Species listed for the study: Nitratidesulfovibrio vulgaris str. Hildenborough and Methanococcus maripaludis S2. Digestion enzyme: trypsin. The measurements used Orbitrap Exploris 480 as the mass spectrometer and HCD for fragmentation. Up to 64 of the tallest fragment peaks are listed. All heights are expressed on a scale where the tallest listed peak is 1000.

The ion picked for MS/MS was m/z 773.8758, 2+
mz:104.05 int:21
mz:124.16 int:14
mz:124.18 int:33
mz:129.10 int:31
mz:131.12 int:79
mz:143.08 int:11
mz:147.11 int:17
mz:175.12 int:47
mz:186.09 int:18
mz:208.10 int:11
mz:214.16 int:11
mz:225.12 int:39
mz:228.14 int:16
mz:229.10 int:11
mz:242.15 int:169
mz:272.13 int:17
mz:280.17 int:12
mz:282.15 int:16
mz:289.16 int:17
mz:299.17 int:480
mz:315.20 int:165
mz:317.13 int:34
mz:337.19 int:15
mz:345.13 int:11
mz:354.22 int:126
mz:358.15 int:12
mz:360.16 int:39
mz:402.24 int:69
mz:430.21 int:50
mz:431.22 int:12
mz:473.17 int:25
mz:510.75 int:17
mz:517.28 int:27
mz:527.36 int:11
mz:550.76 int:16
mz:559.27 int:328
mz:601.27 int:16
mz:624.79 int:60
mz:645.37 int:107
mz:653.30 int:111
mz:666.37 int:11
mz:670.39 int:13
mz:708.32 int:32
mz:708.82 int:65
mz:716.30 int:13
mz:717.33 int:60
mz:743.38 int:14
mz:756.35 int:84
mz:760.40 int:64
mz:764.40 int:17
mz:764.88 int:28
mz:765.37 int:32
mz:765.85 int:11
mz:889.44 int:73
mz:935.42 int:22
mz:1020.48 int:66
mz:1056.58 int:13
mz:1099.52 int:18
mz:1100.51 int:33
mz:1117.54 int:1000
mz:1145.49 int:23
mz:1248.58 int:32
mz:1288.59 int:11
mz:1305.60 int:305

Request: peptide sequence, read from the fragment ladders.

For the precursor at m/z 773.8758 in charge state 2+, the neutral mass is 1545.737 Da.

y series from the C-terminal end, starting value H2O + H+ (19.018):
y1 175.12: +156.10 = R
y2 289.16: +114.04 = N
y4 517.28: +228.12 = a mass that would fit D + L/I, or E + V
y5 645.37: +128.09 = K
y6 760.40: +115.03 = D
y7 889.44: +129.04 = E
y8 1020.48: +131.04 = M
y9 1117.54: +97.06 = P
y10 1248.58: +131.04 = M
y11 1305.60: +57.02 = G
Final y -> MH+: 241.14 = a mass that would fit L/I + Q

From the N-terminus, the b series, with one proton (1.007) as its origin:
b2 242.15: +241.14 = a mass that would fit L/I + Q
b3 299.17: +57.02 = G
b4 430.21: +131.04 = M

So far the sequence reads [gap 241.14]GMPMEDK[gap 228.12]NR, with masses in place of the unread parts.

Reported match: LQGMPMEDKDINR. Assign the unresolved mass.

Gap 241.14 -> LQ (241.143)
Gap 228.12 -> DI (228.111)
The whole peptide comes to 1545.728 Da, against 1545.737 measured.

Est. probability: 99%
Identified fragments:
mz,ion
1117.54,y9
299.17,b3
559.27,y9++
1305.60,y11
242.15,b2
653.30,y11++
645.37,y5
889.44,y7
1020.48,y8
708.82,y12-NH3++
760.40,y6
717.33,y12++
624.79,y10++
430.21,b4
175.12,y1
225.12,b2-NH3
317.13,int QGM
1100.51,y9-NH3
1248.58,y10
708.32,y12-H2O++
517.28,y4
473.17,int PMED
104.05,imm(M)
1099.52,y9-H2O
186.09,int QG
289.16,y2
510.75,y8++
228.14,int IN
282.15,b3-NH3
550.76,y9-NH3++
601.27,int PMEDK
716.30,int PMEDKD
358.15,int PME
229.10,int MP
214.16,a2